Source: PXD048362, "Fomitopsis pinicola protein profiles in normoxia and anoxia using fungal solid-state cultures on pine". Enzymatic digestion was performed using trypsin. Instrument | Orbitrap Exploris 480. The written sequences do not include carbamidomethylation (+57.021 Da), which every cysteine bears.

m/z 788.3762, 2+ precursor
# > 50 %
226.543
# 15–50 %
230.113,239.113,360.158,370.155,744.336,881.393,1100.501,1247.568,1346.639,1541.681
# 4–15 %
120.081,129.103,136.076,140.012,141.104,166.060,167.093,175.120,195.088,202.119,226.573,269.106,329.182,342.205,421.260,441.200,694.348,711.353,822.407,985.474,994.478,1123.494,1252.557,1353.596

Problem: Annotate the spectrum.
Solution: {"230.113": "b(2)", "1247.568": "y(10)", "1346.639": "y(11)", "1100.501": "y(9)", "985.474": "y(8)", "694.348": "y(6)", "329.182": "b(3)", "175.120": "y(1)", "136.076": "imm(Y)", "421.260": "y(3)", "822.407": "y(7)", "120.081": "imm(F)", "202.119": "a(2)"}

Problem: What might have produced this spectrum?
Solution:
1. TQVFDYQASDFVR (very high)
Probable second peptide in the scan: THMLDLISTTEEIHYENYR/3 at m/z 789.04, with b(2) 239.113, b(3) 370.155, b(6) 711.353, y(5) 744.336, y(6) 881.393, y(7) 994.478, y(9) 1252.557, y(12) 1541.681